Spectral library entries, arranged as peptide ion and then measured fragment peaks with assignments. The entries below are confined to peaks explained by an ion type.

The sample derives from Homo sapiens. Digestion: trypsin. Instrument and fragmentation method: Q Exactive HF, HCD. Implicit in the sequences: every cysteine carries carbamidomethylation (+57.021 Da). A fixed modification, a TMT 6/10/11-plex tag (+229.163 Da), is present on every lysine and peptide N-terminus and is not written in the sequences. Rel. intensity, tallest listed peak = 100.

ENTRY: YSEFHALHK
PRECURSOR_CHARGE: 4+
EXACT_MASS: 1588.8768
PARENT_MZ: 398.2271
m/z  I(rel)  annotation
110.07  100  imm. H
120.08  43  imm. F
136.08  7  imm. Y
157.13  3  AL-CO internal
181.11  7  HA-CO internal
185.13  12  AL internal
209.10  14  HA internal
230.17  62  cleaved tag
251.15  2  LH internal
257.14  3  FH-CO internal
257.17  16  y2^2+
285.13  7  FH internal
322.19  4  HAL internal
356.17  5  FHA internal
365.24  9  a1
376.28  41  y1
393.23  17  b1
447.22  5  b5^2+
452.27  7  a2
462.26  6  b2-H2O
480.27  17  b2
513.34  13  y2
581.31  9  a3
609.31  19  b3
626.42  7  y3
697.46  5  y4
728.38  4  a4
756.38  16  b4
END
ID confidence: 99%

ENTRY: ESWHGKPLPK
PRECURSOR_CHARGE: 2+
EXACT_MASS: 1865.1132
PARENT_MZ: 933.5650
m/z  I(rel)  annotation
110.07  10  imm. H
230.17  87  cleaved tag
331.22  15  a1
359.21  13  b1
376.28  15  y1
415.29  11  GK internal
418.25  8  a2
446.24  29  b2
473.33  100  y2
552.35  10  HGK internal
568.40  5  y3-H2O
586.41  5  y3
592.33  15  b6^2+
604.33  18  a3
617.90  8  y7^2+
625.42  9  GKPL internal
632.33  25  b3
683.46  43  y4
710.95  5  y8^2+
741.39  17  a4
754.46  8  y9^2+
769.38  24  b4
826.40  13  b5
1040.72  8  y5
1097.74  20  y6
1155.67  19  a6
1183.66  27  b6
1234.80  7  y7
1365.80  9  a8
1393.80  11  b8
END
ID confidence: 99%

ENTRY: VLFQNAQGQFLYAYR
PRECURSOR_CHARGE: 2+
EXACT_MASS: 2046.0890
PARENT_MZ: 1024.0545
m/z  I(rel)  annotation
120.08  19  imm. F
136.08  14  imm. Y
158.09  6  y1-NH3
175.12  18  y1
186.09  8  NA internal
207.11  4  YA-CO internal
230.17  100  cleaved tag
233.16  3  LF-CO internal
235.11  4  YA internal
261.16  4  LF internal
276.13  5  FQ internal
301.24  38  a1
314.15  7  QNA internal
321.16  6  y2-NH3
329.24  51  b1
333.16  4  GQF internal
389.22  3  LFQ internal
409.22  4  y3
414.33  6  a2
442.32  31  b2
561.40  4  a3
572.28  4  y4
589.39  15  b3
689.45  3  a4
717.45  11  b4
803.50  3  a5
831.49  10  b5
902.53  8  b6
1017.52  4  y8
1030.59  4  b7
1087.61  3  b8
1216.61  3  y10
1217.61  4  y10 13C
1330.65  6  y11
1331.66  6  y11 13C
1441.69  3  y12-NH3
1458.71  3  y12
1459.71  4  y12 13C
1605.79  4  y13
1606.79  6  y13 13C
1718.86  4  y14
1719.86  7  y14 13C
END
ID confidence: 99%

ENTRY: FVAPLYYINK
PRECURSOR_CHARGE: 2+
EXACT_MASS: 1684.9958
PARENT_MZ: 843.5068
m/z  I(rel)  annotation
120.08  8  imm. F
136.08  13  imm. Y
169.10  2  AP internal
183.15  7  PL-CO internal
211.14  12  PL internal
230.17  100  cleaved tag
249.16  2  LY-CO internal
277.15  2  LY internal
282.18  3  APL internal
299.14  4  YY-CO internal
327.13  4  YY internal
349.24  28  a1
374.21  12  PLY internal
376.28  16  y1
377.24  63  b1
440.22  1  LYY internal
445.24  2  APLY internal
448.31  16  a2
473.29  4  y2-NH3
476.31  52  b2
490.32  24  y2
519.35  6  a3
537.27  6  PLYY internal
547.34  34  b3
603.40  12  y3
644.40  5  b4
729.49  4  a5
757.48  13  b5
766.47  11  y4
892.55  5  a6
920.54  6  b6
929.53  9  y5
1042.61  2  y6
1055.61  2  a7
1083.61  4  b7
1139.67  11  y7
1196.69  1  b8
1210.71  4  y8
1309.77  2  y9
END
ID confidence: 99%

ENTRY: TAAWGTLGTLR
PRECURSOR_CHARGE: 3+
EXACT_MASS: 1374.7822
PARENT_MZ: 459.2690
m/z  I(rel)  annotation
158.09  17  y1-NH3
159.08  7  GT internal
159.09  100  imm. W
175.12  52  y1
187.14  14  TL-CO internal
215.14  6  TL internal
230.17  48  cleaved tag
271.18  17  y2-NH3
288.20  7  y2
303.22  9  a1
331.22  30  b1
374.26  21  a2
384.24  8  b2-H2O
389.25  9  y3
402.26  87  b2
428.26  10  y4-H2O
429.25  9  y4-NH3
445.30  26  a3
446.27  76  y4
473.29  98  b3
559.36  24  y5
631.38  12  a4
659.37  15  b4
660.40  8  y6
699.41  15  y7-H2O
716.39  24  b5
717.43  12  y7
799.43  7  b6-H2O
END
ID confidence: 99%